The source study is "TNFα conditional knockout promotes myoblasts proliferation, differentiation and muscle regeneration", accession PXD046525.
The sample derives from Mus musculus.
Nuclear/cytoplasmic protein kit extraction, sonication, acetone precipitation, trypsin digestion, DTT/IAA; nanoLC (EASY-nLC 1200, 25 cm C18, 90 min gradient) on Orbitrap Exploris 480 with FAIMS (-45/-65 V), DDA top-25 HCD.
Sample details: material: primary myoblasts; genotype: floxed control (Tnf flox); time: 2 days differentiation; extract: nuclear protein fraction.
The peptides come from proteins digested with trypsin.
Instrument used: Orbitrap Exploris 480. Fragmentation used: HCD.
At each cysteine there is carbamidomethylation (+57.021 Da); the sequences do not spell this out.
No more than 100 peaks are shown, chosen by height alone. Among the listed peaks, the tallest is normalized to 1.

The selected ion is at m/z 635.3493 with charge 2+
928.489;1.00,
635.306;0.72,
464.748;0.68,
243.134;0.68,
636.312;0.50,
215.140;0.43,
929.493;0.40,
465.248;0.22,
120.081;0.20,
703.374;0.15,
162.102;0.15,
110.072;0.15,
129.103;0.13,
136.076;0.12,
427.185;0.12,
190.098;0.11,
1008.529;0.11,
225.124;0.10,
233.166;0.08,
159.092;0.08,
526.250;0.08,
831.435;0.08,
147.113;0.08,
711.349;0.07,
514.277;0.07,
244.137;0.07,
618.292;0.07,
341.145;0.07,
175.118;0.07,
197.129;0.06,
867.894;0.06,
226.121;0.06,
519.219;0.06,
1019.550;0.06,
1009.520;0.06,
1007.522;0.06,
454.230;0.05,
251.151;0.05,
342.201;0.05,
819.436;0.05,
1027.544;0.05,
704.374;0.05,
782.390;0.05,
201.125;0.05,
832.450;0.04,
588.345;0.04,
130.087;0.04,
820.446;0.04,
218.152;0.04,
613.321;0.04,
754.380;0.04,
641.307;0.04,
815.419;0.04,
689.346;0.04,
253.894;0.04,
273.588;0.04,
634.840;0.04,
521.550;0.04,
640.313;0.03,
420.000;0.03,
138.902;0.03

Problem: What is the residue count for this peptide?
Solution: It has 11 residues.

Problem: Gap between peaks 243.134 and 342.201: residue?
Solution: Spacing 99.067 -> valine (V), residue mass 99.068.

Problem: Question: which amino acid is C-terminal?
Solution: K = lysine.

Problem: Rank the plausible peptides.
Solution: ELVPQDLWAAK
Probability correct: 99%
Also possible: n/a

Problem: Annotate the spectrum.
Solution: 928.489 y8, 464.748 y8^2, 243.134 b2, 215.140 a2, 929.493 y8+i, 465.248 y8^2+i, 703.374 y6, 129.103 y1-H2O, 225.124 b2-H2O, 159.092 Imm-W, 831.435 y7, 147.113 y1, 711.349 PQDLWA internal, 514.277 y9^2, 244.137 b2+i, 341.145 PQD internal, 197.129 VP internal, 226.121 PQ internal, 454.230 PQDL internal, 342.201 b3, 1027.544 y9, 704.374 y6+i, 201.125 y2-NH3, 588.345 y5, 130.087 y1-NH3, 218.152 y2, 640.313 PQDLW internal

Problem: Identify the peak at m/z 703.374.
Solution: The ion observed at m/z 703.374 is y6. It represents the last 6 residues (DLWAAK), charge 1+.

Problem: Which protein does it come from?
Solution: Integrator complex subunit 10 (Ints10, Q8K2A7), residues 16 to 26.

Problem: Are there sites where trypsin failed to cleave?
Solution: None were missed.